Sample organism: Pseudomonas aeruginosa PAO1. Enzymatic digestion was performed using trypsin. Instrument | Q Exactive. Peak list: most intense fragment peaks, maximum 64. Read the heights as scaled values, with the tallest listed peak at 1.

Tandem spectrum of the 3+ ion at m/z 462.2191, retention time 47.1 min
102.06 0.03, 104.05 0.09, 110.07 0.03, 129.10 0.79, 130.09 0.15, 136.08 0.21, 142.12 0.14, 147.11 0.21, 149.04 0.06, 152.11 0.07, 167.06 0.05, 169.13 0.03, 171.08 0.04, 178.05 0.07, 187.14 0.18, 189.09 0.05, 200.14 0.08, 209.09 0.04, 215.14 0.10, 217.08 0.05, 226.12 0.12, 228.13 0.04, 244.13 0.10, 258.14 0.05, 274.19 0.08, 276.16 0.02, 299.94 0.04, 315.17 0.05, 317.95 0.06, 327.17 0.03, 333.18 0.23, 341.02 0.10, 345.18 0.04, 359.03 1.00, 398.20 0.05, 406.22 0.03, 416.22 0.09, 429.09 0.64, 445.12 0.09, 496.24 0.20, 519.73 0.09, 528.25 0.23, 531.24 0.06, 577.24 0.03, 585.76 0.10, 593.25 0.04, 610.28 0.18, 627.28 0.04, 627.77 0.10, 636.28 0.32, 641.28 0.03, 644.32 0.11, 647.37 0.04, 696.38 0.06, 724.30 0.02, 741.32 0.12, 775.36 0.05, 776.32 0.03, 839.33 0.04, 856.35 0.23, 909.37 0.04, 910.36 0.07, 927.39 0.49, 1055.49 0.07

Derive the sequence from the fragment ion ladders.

The precursor's neutral mass is 1383.635 Da, given m/z 462.2191 and charge 3+.

Start at 19.018 (water plus a proton) and follow the y series from the C-terminus:
y1 147.11: +128.09 = K
y2 276.16: +129.05 = E
y3 333.18: +57.02 = G
y4 496.24: +163.06 = Y
y5 610.28: +114.04 = N
y6 741.32: +131.04 = M
y7 856.35: +115.03 = D
y8 927.39: +71.04 = A
y9 1055.49: +128.10 = K
From: last y ion; to: whole peptide (MH+); difference: 329.15 = a gap, left open

From the N-terminus, the b series, with one proton (1.007) as its origin:
b2 215.14: +214.13 = possibly L/I + T (order not shown)
b 644.32: +429.18 = a gap, left open
b 775.36: +131.04 = M

From b 215.14, y 1055.49 and the neutral mass: 115.02 = D

These singly charged ions give only part of the sequence: <214.13>DKADMNYGEK.

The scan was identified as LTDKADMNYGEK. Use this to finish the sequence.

Gap 214.13 -> LT (214.132)
Its calculated mass is 1383.634 Da, and the precursor gives 1383.635.

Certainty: firm, 99%
Fragment assignments: immonium E 102.06 | immonium M 104.05 | y1-18 129.10 | y1-17 130.09 | immonium Y 136.08 | y1 147.11 | a2 187.14 | internal TD-28 189.09 | internal KA 200.14 | b2 215.14 | internal TD 217.08 | internal DK 244.13 | y2-18 258.14 | y2 276.16 | y3-18 315.17 | internal TDK-18 327.17 | y3 333.18 | internal TDK 345.18 | internal TDKA 416.22 | y4 496.24 | y9-17(2+) 519.73 | y9(2+) 528.25 | y10-17(2+) 577.24 | y10(2+) 585.76 | y5-17 593.25 | y5 610.28 | y11-18(2+) 627.28 | y11-17(2+) 627.77 | y11(2+) 636.28 | b6 644.32 | y6-17 724.30 | y6 741.32 | b7 775.36 | y7-17 839.33 | y7 856.35 | y8-18 909.37 | y8-17 910.36 | y8 927.39 | y9 1055.49